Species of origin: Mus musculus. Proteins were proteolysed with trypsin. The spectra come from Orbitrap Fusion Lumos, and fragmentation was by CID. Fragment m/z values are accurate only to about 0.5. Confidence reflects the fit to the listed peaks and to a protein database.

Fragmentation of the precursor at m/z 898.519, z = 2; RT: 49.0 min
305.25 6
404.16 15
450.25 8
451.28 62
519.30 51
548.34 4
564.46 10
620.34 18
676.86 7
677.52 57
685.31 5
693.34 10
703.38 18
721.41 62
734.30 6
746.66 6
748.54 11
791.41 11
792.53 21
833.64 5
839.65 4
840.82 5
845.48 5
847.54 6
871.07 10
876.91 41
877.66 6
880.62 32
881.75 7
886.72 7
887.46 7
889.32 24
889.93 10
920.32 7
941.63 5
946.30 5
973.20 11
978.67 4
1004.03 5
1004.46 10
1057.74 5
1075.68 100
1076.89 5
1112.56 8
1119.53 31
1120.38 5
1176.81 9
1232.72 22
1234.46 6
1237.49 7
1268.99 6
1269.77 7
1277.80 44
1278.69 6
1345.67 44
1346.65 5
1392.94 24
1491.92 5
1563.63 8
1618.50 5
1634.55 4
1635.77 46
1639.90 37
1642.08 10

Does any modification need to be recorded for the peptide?
Yes. On the peptide: a TMTpro tag on the N-terminus and a TMTpro tag on K11.

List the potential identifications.
* (tmtpro)-VDTTPGEDLIK(tmtpro)	99%

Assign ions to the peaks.
ion	m/z
y1	451.28
y2	564.46
y3	677.52
y4	792.53
y6	978.67
y7	1075.68
y8	1176.81
y9	1277.80
y10	1392.94
b1	404.16
b2	519.30
b3	620.34
b4	721.41
b7	1004.46
b8	1119.53
b9	1232.72
b10	1345.67
y7-H2O	1057.74
b4-H2O	703.38
a4	693.34
a6	847.54
parent-H2O 2+	889.32
b8 isotope	1120.38
y9 isotope	1278.69
b10 isotope	1346.65

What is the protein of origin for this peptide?
Keratin, type I cytoskeletal 23 (Krt23, Q99PS0), residues 229 to 239.

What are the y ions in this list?
y1, y2, y3, y4, y6, y7, y8, y9 and y10.

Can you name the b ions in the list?
b1, b2, b3, b4, b7, b8, b9 and b10.